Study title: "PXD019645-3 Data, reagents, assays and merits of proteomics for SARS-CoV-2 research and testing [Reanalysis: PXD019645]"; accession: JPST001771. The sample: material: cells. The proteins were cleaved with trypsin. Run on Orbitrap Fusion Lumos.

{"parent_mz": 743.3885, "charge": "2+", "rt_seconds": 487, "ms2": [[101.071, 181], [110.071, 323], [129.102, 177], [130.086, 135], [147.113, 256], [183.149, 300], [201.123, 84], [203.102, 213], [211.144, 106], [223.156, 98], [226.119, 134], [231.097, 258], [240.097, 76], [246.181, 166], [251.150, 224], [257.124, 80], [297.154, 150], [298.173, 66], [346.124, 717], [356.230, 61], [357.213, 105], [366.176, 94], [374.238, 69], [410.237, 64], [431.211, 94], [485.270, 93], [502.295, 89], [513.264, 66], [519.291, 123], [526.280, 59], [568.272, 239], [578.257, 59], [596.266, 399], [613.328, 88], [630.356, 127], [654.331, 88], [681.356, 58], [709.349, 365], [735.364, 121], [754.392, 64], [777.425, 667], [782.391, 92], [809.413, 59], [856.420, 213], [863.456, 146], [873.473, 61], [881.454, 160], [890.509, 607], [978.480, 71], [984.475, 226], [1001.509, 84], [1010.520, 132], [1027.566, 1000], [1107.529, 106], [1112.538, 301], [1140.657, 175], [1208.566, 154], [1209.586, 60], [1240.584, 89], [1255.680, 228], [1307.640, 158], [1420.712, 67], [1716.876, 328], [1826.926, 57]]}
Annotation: 147.113 (y1 +K), 246.181 (y2 +V), 374.238 (y3 +Q), 502.295 (y4 +Q), 630.356 (y5 +Q), 777.425 (y6 +F), 890.509 (y7 +L), 1027.566 (y8 +H), 1140.657 (y9 +I), 1255.680 (y10 +D), 231.097 (b2 +TE), 346.124 (b3 +D), 596.266 (b5 +IH), 709.349 (b6 +L), 856.420 (b7 +F), 984.475 (b8 +Q), 1112.538 (b9 +Q), 1240.584 (b10 +Q), 129.102 (y1-H2O), 130.086 (y1-NH3), 356.230 (y3-H2O), 357.213 (y3-NH3), 485.270 (y4-NH3), 613.328 (y5-NH3), 873.473 (y7-NH3), 578.257 (b5-H2O), 203.102 (a2), 568.272 (a5), 681.356 (a6), 223.156 (int(IH-CO)), 251.150 (int(IH)), 257.124 (int(QQ)), 366.176 (int(DIH)), 526.280 (int(HLFQ)), 101.071 (immonium Q), 110.071 (immonium H)
Possible sequences: {"TEDIHLFQQQVK": "99%"}
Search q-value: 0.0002